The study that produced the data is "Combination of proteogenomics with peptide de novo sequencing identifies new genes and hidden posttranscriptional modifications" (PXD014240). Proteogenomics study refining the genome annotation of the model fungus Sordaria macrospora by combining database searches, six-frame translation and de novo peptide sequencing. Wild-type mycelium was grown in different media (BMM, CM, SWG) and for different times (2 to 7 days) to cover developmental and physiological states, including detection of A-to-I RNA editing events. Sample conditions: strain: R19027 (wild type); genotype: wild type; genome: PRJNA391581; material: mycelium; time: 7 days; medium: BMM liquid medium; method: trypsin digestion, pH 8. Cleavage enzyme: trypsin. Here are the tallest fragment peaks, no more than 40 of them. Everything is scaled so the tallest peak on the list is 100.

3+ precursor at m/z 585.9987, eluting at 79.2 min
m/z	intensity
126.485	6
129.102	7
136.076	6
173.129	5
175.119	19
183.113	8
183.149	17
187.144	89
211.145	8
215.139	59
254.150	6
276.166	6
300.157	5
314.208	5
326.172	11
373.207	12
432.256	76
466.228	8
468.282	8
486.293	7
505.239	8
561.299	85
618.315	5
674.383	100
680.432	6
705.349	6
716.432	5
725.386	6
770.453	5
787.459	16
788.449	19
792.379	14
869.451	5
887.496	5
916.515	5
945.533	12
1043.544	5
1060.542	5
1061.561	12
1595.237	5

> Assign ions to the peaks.
175.119 y1+ +R
276.166 y2+ +T
432.256 y4+ +GV
561.299 y5+ +E
674.383 y6+ +L
787.459 y7+ +I
945.533 y9+ +GT
215.139 b2+ +TL
314.208 b3+ +V
486.293 b5+ +TA
1043.544 y10-NH3+
468.282 b5-H2O+
187.144 a2+
183.149 int(PL-CO)
211.145 int(PL)
300.157 int(LEG)
326.172 int(PLD)

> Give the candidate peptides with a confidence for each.
TLVTAPLDGTILEGVTR (high)

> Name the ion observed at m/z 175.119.
The peak at m/z 175.119 is the ion y1+, which here means the last residue (R), charge 1+.

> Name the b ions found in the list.
b2, b3 and b5.